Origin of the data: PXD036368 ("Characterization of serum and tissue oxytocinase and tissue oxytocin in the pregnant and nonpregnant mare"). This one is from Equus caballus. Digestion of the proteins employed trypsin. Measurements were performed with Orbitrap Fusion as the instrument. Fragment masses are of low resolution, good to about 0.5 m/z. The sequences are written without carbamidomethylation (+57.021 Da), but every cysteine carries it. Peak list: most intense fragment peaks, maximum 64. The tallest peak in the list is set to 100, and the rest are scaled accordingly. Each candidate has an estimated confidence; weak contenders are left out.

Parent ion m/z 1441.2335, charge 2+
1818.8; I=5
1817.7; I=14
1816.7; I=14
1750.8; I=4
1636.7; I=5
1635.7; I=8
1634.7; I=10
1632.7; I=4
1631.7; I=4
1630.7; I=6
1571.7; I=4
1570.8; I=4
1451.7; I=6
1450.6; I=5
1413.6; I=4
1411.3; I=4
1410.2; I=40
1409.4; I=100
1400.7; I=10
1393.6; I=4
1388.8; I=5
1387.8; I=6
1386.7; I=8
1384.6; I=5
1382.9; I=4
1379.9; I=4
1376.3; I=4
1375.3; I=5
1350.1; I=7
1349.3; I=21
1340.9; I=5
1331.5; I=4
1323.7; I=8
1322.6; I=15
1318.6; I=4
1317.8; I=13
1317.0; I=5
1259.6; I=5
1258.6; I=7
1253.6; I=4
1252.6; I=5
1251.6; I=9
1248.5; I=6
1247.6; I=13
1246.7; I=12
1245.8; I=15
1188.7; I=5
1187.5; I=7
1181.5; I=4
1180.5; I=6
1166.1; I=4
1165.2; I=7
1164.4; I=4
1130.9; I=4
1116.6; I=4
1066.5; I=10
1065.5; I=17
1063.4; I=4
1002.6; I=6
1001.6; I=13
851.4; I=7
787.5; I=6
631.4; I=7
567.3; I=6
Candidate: IAPSFAVESTEDALKAADTIGYPVM[Oxidation]IR (prob. 0.90)
Modifications: oxidation on M25; Theoretical neutral mass: 2880.4579 Da; Share of listed intensity explained: 36%; Bonds covered: 10 of 26; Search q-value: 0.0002; Protein: Carbamoyl-phosphate synthase [ammonia], mitochondrial (CPS1, A0A5F5PLR6); Location: 577-603
Peak assignments:
1818.8; I=5 = none
1817.7; I=14 = b18 M+1
1816.7; I=14 = b18
1750.8; I=4 = none
1636.7; I=5 = none
1635.7; I=8 = y15 M+1
1634.7; I=10 = y15
1632.7; I=4 = none
1631.7; I=4 = b16 M+1
1630.7; I=6 = b16
1571.7; I=4 = none
1570.8; I=4 = none
1451.7; I=6 = none
1450.6; I=5 = y13
1413.6; I=4 = b14-H2O
1411.3; I=4 = none
1410.2; I=40 = none
1409.4; I=100 = none
1400.7; I=10 = none
1393.6; I=4 = none
1388.8; I=5 = none
1387.8; I=6 = none
1386.7; I=8 = none
1384.6; I=5 = y26++
1382.9; I=4 = none
1379.9; I=4 = none
1376.3; I=4 = none
1375.3; I=5 = none
1350.1; I=7 = none
1349.3; I=21 = y25++
1340.9; I=5 = none
1331.5; I=4 = none
1323.7; I=8 = y12 M+1
1322.6; I=15 = y12
1318.6; I=4 = none
1317.8; I=13 = none
1317.0; I=5 = none
1259.6; I=5 = none
1258.6; I=7 = none
1253.6; I=4 = none
1252.6; I=5 = y11 M+1
1251.6; I=9 = y11
1248.5; I=6 = b12 M+1
1247.6; I=13 = b12
1246.7; I=12 = none
1245.8; I=15 = none
1188.7; I=5 = none
1187.5; I=7 = none
1181.5; I=4 = y10 M+1
1180.5; I=6 = y10
1166.1; I=4 = none
1165.2; I=7 = none
1164.4; I=4 = none
1130.9; I=4 = none
1116.6; I=4 = none
1066.5; I=10 = y9 M+1
1065.5; I=17 = y9
1063.4; I=4 = none
1002.6; I=6 = none
1001.6; I=13 = none
851.4; I=7 = y7
787.5; I=6 = a8
631.4; I=7 = y5
567.3; I=6 = none